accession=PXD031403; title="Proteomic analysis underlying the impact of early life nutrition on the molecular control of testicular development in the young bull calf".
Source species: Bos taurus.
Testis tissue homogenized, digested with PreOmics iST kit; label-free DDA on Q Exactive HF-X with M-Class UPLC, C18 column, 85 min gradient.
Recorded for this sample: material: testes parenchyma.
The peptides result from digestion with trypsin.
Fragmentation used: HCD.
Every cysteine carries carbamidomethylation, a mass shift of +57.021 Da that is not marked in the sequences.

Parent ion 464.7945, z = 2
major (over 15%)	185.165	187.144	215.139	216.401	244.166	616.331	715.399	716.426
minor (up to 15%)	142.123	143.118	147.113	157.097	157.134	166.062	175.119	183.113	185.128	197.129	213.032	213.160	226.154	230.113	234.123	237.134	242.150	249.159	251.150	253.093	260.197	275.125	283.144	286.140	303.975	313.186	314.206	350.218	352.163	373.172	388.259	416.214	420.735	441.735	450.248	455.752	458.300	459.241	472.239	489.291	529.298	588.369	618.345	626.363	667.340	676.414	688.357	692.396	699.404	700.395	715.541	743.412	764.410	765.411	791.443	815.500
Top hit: LVQSQLLK (confidence 90%)
Modifications: none
Molecular formula: C42H77N11O12
Calculated mass: 927.5753 Da
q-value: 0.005
From protein: Nucleolar protein 11 (NOL11, Q3MHH2)
Protein positions: 245-252
Precursor neutral mass: 927.574 Da
Stretches of unproven order: S4-L6
Peak annotations:
ion	m/z
y1+	147.11
a2+	185.17
b2+	213.16
y2+	260.20
y5+	588.37
y6-NH3+	699.40
y6+	716.43
y7+	815.50
Probably mixed in: TIVSIGDPK (2+, m/z 465.27): b2+ 215.14, y2+ 244.17, b3+ 314.21, y4+ 416.21, y5+ 529.30, y6+ 616.33, y7+ 715.40